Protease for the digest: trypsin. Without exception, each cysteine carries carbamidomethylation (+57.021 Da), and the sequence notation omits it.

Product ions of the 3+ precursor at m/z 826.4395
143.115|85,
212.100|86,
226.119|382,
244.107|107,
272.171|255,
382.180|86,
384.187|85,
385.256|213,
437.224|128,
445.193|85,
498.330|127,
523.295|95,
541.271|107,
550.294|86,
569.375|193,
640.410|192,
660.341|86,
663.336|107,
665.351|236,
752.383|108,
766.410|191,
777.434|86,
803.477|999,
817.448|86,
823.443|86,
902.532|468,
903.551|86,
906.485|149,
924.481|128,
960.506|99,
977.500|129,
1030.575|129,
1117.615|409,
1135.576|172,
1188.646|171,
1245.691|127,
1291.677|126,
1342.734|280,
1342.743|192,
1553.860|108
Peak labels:
- 272.171: y2
- 385.256: y3
- 498.330: y4
- 569.375: y5
- 640.410: y6
- 803.477: y7
- 902.532: y8
- 1117.615: y10
- 1245.691: y12
- 1342.743: y13
- 1553.860: y15
- 777.434: y15^2+
- 384.187: b4
- 752.383: b8
- 823.443: b9
- 924.481: b10
- 1135.576: b12
- 663.336: b7-H2O
- 906.485: b10-H2O
- 226.119: int. PQ
Top candidate: SAPQPSLAATPNPGASQVYAALLPR
Probability: 99%
Modified residues: none
Precursor error: -4.3 ppm
Intensity explained: 65%
Cleavages seen: 14 of 24
Order not fixed by the main ion series: S1-Q4, P5-A8, P11-N12, G14-A15, S16-Q17, P24-R25